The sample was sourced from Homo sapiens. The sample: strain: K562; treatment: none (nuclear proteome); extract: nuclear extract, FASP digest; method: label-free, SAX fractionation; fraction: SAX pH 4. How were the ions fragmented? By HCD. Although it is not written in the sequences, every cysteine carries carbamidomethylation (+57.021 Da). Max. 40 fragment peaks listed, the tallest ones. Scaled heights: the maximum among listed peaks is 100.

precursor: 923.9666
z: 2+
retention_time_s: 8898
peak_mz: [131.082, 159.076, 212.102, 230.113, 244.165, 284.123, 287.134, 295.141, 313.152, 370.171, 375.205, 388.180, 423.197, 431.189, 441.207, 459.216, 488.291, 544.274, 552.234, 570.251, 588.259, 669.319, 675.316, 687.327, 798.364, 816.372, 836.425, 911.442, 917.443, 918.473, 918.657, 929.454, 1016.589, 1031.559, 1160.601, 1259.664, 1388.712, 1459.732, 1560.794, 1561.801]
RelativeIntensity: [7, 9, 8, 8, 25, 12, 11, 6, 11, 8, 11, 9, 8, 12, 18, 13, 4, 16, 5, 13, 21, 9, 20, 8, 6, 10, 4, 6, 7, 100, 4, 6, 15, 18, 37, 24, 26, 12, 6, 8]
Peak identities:
244.165	y2
375.205	y3
488.291	y4
918.473	y8
1031.559	y9
1160.601	y10
1259.664	y11
1388.712	y12
1459.732	y13
1560.794	y14
159.076	b2
287.134	b3
388.180	b4
459.216	b5
588.259	b6
687.327	b7
816.372	b8
929.454	b9
836.425	y15-NH3²⁺
370.171	b4-H2O
441.207	b5-H2O
570.251	b6-H2O
669.319	b7-H2O
798.364	b8-H2O
911.442	b9-H2O
131.082	a2
212.102	int(QT-H2O)
230.113	int(QT)
284.123	int(PGE)
431.189	int(PGEF)
544.274	int(PGEFL)
675.316	int(PGEFLM)
1561.801	y14 isotope
Ranking: {"SAQTAEVEIPGEFLMPK": "99%"}
Modifications: none; Formula: C82H131N19O27S; Calculated monoisotopic mass: 1845.9183 Da; Protein match: Transformation/transcription domain-associated protein (TRRAP, Q9Y4A5); Location: 3472-3488; Neutral mass: 1845.919 Da